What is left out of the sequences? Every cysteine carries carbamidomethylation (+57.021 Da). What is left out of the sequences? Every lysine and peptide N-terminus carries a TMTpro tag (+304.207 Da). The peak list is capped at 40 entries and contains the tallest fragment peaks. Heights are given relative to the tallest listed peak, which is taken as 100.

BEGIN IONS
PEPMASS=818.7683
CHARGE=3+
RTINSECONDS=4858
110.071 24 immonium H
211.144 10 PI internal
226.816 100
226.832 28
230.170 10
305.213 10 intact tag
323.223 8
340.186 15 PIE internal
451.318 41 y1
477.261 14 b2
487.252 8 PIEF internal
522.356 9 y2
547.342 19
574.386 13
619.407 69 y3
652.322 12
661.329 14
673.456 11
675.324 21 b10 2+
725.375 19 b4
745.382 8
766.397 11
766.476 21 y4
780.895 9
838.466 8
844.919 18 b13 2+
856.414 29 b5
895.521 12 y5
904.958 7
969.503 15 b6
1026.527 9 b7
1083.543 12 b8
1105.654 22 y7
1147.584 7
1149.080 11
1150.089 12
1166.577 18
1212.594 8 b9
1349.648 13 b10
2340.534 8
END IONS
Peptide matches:
- GDFTMIGGT[Formyl]HPIEFPAK - 0.90
Chemical formula: C100[13C]14H174N22[15N]4O31S; Monoisotopic mass: 2453.2910 Da; Mass error: -3.2 ppm; Explained intensity: 56%; Cleavages seen: 13 of 16; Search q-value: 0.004; Species: Bdellovibrio bacteriovorus; Residues the ladder does not order: G1-D2, F3-T4, P11-I12

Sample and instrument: Cleaved with trypsin. What were the spectra measured on? Orbitrap Fusion Lumos.